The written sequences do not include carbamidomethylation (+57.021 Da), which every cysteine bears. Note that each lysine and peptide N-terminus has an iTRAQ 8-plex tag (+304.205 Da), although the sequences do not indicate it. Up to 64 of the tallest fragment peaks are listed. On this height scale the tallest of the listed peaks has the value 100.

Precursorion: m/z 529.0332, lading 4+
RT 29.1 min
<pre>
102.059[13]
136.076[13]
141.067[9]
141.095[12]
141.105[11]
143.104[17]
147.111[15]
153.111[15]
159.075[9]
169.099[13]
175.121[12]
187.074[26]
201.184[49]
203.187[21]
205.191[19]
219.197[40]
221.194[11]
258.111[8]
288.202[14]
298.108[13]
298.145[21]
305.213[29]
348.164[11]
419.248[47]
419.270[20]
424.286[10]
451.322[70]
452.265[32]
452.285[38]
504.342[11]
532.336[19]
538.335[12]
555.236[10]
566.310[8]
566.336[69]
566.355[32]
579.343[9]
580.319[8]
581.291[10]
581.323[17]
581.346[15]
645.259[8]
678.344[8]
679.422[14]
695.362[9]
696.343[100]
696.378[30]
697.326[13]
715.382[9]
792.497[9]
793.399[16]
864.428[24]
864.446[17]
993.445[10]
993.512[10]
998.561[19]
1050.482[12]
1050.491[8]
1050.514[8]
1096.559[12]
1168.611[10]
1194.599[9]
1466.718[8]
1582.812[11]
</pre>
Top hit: FEDPAEGEAALIDK
Confidence: secure
Modified residues: only the fixed ones
Calculated mass: 2112.1200 Da
Error: -7.7 ppm
Explained intensity: 33%
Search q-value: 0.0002
Source protein: V-type proton ATPase catalytic subunit A (Ahy_A04g021649, A0A445DLJ6)
Protein positions: 674-687
Taxon: Arachis hypogaea
Precursor neutral mass: 2112.104 Da
Ions assigned: 451.322 [y1], 566.336 [y2], 679.422 [y3], 452.285 [b1], 581.323 [b2], 696.343 [b3], 793.399 [b4], 864.446 [b5], 1050.514 [b7], 678.344 [b3-H2O], 424.286 [a1], 555.236 [int PAEGEA], 305.213 [tag ion]

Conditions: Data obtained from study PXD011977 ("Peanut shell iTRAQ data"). The specimen is from Arachis hypogaea. Sample conditions: run type: fraction series; material: shell; extract: high-pH reversed-phase peptide fraction; itraq channels: mixed treatment conditions. Enzyme used for proteolysis: trypsin. Instrument of acquisition: TripleTOF 5600.